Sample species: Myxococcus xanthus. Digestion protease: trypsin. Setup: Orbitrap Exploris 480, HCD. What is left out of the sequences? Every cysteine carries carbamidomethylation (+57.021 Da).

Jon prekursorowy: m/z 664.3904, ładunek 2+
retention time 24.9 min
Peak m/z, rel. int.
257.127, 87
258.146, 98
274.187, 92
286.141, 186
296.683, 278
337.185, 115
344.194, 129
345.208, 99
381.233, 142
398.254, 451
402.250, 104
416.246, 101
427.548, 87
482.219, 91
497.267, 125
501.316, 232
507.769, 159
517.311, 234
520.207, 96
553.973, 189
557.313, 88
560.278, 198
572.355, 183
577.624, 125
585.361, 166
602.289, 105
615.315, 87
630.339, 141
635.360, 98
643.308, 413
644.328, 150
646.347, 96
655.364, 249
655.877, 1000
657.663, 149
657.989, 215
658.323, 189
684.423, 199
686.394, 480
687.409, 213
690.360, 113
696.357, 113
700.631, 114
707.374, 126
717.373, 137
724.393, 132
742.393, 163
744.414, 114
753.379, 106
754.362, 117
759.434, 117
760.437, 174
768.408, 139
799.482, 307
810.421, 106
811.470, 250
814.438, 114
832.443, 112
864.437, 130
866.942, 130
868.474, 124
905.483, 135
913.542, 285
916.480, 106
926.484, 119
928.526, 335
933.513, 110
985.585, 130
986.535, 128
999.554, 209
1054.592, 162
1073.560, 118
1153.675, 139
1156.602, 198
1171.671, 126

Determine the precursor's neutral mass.
With 1.00728 as the proton mass, (m/z − 1.00728) × 2 = 1326.766 Da.

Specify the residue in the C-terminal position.
R = arginine.

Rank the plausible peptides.
RLLGEIEGVSVR
Certainty: 99%

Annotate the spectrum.
y2 274.19, y3-17 344.19, y5 517.31, y6 646.35, precursor-17^2+ 655.88, y7 759.43, b7 811.47, b8 868.47, b10 1054.59, b11 1153.68, y11 1171.67

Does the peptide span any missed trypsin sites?
Uncut after R1; total 1.

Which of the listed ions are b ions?
b7, b8, b10 and b11.

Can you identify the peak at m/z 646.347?
You are looking at y6 at m/z 646.347, which corresponds to the last 6 residues (EGVSVR), charge 1+.

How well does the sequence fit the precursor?
Error in ppm: +3.2 (calculated m/z 664.3883).